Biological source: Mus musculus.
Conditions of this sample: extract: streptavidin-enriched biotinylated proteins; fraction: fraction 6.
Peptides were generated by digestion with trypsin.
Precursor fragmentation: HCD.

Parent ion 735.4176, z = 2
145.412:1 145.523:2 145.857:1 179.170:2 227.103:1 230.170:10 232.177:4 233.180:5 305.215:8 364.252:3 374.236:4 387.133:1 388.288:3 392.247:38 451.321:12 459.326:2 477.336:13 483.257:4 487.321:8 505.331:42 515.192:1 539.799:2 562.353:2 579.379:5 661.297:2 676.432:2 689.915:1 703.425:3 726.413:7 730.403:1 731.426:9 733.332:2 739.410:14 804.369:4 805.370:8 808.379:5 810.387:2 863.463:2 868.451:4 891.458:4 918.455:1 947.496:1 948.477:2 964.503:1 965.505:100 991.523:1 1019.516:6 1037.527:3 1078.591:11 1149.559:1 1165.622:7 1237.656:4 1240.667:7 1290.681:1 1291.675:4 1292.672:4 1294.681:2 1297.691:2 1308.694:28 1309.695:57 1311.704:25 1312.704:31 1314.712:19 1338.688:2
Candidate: [+304.2071]-SIPEC[+57.0215]QK[+304.2071] [confident, 99%]
Modified residues: a TMTpro tag on the N-terminus, carbamidomethylation on C5 and a TMTpro tag on K7
Chemical formula: C51[13C]14H110N12[15N]4O19S
Monoisotopic mass: 1468.8205 Da
Mass error: +0.1 ppm
Explained intensity: 53%
Backbone bonds with an ion: 6 of 6
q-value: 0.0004
Precursor neutral mass: 1468.821 Da
Termini: one end was not made by the enzyme
Interpreted peaks: 227.10 -> int PE, 305.22 -> cleaved tag, 364.25 -> a1, 387.13 -> int PEC[+57.0215], 392.25 -> b1, 451.32 -> y1, 477.34 -> a2, 483.26 -> y5^2, 487.32 -> b2-H2O, 505.33 -> b2, 515.19 -> int PEC[+57.0215]Q, 539.80 -> y6^2, 562.35 -> y2-NH3, 579.38 -> y2, 726.41 -> prec-H2O^2, 731.43 -> b4, 739.41 -> y3, 863.46 -> a5, 868.45 -> y4, 891.46 -> b5, 947.50 -> y5-H2O, 948.48 -> y5-NH3, 965.51 -> y5, 991.52 -> a6, 1019.52 -> b6, 1078.59 -> y6